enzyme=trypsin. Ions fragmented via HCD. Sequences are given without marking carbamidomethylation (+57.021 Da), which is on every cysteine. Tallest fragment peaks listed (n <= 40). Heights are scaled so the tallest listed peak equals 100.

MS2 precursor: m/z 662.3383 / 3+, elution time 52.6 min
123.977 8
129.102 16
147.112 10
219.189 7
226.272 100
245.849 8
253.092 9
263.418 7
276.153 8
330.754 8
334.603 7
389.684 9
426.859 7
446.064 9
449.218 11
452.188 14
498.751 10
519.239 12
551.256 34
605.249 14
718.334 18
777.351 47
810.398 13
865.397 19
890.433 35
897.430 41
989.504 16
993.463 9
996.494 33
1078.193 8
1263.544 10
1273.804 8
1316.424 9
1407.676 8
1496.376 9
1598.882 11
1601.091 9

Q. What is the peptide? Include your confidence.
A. AGAHDVPEIVVSYKNEEK, probability 99%

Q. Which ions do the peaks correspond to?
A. y1-H2O 129.102, y1 147.112, internal HD 253.092, y2 276.153, y7²⁺ 449.218, b5 452.188, y8²⁺ 498.751, y4 519.239, b6 551.256, b8 777.351, y6 810.398, b9 890.433, y7 897.430, b10 989.504, y8 996.494